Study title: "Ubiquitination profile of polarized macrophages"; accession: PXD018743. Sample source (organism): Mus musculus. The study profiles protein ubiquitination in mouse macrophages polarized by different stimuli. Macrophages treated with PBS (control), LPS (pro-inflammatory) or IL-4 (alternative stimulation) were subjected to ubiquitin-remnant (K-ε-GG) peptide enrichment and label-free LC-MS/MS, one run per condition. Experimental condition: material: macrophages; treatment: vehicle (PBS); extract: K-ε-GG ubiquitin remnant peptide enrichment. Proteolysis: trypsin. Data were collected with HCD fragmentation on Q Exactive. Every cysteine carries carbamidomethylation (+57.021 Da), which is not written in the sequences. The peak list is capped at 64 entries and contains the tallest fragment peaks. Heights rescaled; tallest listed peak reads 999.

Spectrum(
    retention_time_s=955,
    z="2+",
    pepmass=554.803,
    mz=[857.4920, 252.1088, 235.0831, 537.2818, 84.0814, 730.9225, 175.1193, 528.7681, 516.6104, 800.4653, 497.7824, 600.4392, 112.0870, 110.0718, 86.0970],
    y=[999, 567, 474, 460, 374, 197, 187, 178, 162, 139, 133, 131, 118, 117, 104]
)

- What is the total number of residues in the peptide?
  It contains 9 residues.

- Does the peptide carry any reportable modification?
  Yes. The peptide carries the following: a diglycine remnant of ubiquitin on K7.

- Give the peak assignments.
  y1 +R 175.1193, y6 800.4653, y7 +G 857.4920, y8++ +H 497.7824, b2 +NH 252.1088, b2-NH3 235.0831, L/I immonium 86.0970, H immonium 110.0718, R-NH3 immonium 112.0870

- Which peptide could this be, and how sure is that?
  NHGALQK[GG]AR (secure, 99%)

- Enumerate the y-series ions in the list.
  y1, y6, y7 and y8.

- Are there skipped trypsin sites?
  No site was missed.

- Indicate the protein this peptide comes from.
  Dehydrodolichyl diphosphate synthase complex subunit Dhdds (Dhdds, Q99KU1), residues 250 to 258.

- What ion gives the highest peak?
  The m/z 857.4920 peak is y7, meaning the last 7 residues (GALQKAR), charge 1+.